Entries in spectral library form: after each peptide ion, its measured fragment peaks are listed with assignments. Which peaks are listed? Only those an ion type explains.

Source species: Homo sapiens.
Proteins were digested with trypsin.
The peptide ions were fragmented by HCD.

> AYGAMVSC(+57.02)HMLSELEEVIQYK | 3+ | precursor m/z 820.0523
102.055 4 imm. E
104.053 7 imm. M
110.072 5 imm. H
129.102 7 y1-18
130.086 4 y1-17
136.076 89 imm. Y
147.113 8 y1
207.113 100 a2
215.139 3 internal EL-28
217.082 3 internal SE
221.092 6 internal YG
235.108 30 b2
242.150 5 internal IQ
243.134 4 internal EL
259.092 5 internal EE
260.107 8 internal GAM
292.129 48 b3
310.176 22 y2
335.171 8 a4
358.161 3 internal EEV
359.175 3 internal GAMV
363.166 12 b4
372.176 3 internal ELE
385.129 5 internal SC(+57.02)H
420.224 10 y3-18
421.206 11 y3-17
438.235 19 y3
466.212 3 a5
494.208 4 b5
516.170 4 internal SC(+57.02)HM
551.319 21 y4
650.387 11 y5
779.430 13 y6
809.911 6 y13^2
889.927 3 y14^2
908.473 15 y7
933.443 11 y15^2
982.977 10 y16^2
1021.557 10 y8
1048.497 11 y17^2
1084.014 5 y18^2
1112.527 25 y19^2
1150.603 5 y9
1237.633 14 y10
1350.717 9 y11
1481.758 6 y12
Conf.: 99%

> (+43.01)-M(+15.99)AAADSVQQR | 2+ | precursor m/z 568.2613
84.045 6 imm. Q-17
101.071 5 imm. Q
163.054 13 a1
175.119 16 y1
191.048 87 b1
262.085 80 b2
303.180 5 y2
333.122 36 b3
404.159 5 b4
431.238 22 y3
530.305 12 y4
536.261 4 prec-64^2
617.336 53 y5
732.361 61 y6
786.381 5 y7-17
803.400 100 y7
874.437 32 y8
945.475 63 y9
Conf.: 99%

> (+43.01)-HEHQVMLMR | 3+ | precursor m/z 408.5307
86.097 96 imm. L/I
101.071 46 imm. Q
104.053 29 imm. M
110.072 31 imm. H
153.077 14 a1
175.119 33 y1
224.090 15 b3^2
267.110 13 internal EH
279.606 34 b4-17^2
288.119 25 b4^2
289.133 8 y2-17
306.159 27 y2
310.114 7 b2
329.143 9 b5-17^2
402.854 15 prec-17^3
419.243 70 y3
447.175 18 b3
550.284 100 y4
558.207 20 b4-17
575.231 13 b4
649.351 36 y5
657.274 7 b5-17
777.414 10 y6
Conf.: 99%

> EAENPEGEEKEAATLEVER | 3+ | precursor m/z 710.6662
173.092 50 a2
175.119 47 y1
183.076 56 b2-18
199.107 14 internal PE-28
201.086 34 b2
226.082 33 internal EN-18
227.102 24 internal PE
244.092 18 internal EN
284.124 15 internal PEG
304.161 14 y2
312.118 31 b3-18
330.128 14 b3
403.230 34 y3
413.165 18 internal PEGE
532.271 43 y4
645.355 29 y5
730.864 27 y13^2
746.403 60 y6
786.377 12 y14-18^2
786.874 14 y14-17^2
795.385 23 y14^2
817.440 54 y7
834.908 26 y15-18^2
835.396 12 y15-17^2
843.911 100 y15^2
888.476 64 y8
892.412 14 y16-17^2
1017.516 47 y9
Conf.: 99%